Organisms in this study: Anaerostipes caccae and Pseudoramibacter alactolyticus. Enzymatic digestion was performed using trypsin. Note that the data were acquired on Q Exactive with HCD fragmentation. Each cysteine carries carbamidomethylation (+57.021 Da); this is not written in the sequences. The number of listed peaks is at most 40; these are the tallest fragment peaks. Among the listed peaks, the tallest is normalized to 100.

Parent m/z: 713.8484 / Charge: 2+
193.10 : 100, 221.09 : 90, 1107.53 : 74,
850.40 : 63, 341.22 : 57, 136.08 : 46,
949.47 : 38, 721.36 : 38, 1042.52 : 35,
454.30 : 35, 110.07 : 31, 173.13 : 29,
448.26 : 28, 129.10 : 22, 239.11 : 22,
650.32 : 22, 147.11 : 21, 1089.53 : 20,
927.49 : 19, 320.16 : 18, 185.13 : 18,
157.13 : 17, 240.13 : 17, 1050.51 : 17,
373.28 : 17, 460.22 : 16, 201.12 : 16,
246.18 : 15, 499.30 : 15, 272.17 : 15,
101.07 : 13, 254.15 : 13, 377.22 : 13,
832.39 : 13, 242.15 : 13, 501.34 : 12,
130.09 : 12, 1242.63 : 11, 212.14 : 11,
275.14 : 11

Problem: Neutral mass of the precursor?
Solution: Subtract 1.00728 from the m/z and multiply the result by 2: 1425.682 Da.

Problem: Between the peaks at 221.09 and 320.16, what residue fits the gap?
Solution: gap=99.07; residue=valine (V); residue mass=99.07

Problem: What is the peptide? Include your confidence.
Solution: GYVGTVEASDAMVK
Estimated probability: 99%

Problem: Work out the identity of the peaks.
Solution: y1-H2O at 129.10, y1-NH3 at 130.09, imm Y at 136.08, y1 at 147.11, internal TV-CO at 173.13, a2 at 193.10, internal TV at 201.12, b2 at 221.09, y2 at 246.18, b3 at 320.16, y3 at 377.22, y4 at 448.26, b5-H2O at 460.22, y6 at 650.32, y7 at 721.36, y8-H2O at 832.39, y8 at 850.40, y9 at 949.47, y10 at 1050.51, y11-H2O at 1089.53, y11 at 1107.53

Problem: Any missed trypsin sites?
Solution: No site was missed.

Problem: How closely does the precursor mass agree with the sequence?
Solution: The error is +0.9 ppm, given a calculated m/z of 713.8478.

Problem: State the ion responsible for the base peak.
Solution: m/z 193.10: a2, the first 2 residues (GY), charge 1+, minus CO.